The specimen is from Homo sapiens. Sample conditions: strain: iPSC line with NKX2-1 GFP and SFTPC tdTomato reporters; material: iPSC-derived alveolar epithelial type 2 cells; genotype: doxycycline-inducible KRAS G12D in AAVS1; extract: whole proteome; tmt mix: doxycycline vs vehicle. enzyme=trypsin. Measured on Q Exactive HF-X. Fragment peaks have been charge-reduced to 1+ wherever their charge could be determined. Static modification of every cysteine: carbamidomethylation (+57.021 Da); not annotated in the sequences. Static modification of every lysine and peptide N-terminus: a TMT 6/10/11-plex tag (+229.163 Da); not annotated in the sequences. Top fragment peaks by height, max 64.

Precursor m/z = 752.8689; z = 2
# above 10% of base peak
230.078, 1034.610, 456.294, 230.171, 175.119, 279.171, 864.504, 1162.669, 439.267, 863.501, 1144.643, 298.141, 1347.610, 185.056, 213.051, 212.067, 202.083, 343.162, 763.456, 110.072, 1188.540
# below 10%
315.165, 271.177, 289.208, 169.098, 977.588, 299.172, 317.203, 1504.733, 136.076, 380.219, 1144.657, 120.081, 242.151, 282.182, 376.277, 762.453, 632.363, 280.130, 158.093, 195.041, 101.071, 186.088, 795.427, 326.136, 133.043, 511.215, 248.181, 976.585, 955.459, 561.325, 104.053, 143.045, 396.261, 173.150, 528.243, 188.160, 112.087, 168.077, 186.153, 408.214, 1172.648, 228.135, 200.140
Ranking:
1) SPFAYCMMIR | 0.90
Modifications: only the fixed ones; Formula: C64[13C]4H106N15[15N]O16S3; Monoisotopic mass: 1503.7239 Da; Mass error: -0.5 ppm; Share of listed intensity explained: 21%; Cleavages seen: 6 of 9; From protein: Coatomer subunit gamma-1 (COPG1, Q9Y678); Protein's organism: Homo sapiens; Order not fixed by the main ion series: P2-F3, M7-I9
Ions assigned: 175.12 is y1; 1188.54 is y9; 317.20 is b1; 561.33 is b3; 632.36 is b4; 795.43 is b5; 955.46 is b6; 158.09 is y1-NH3; 271.18 is y2-NH3; 289.21 is a1; 1504.73 is p; 104.05 is imm(M); 112.09 is imm(R-NH3); 120.08 is imm(F); 133.04 is imm(C(cam)); 136.08 is imm(Y); 230.17 is intact tag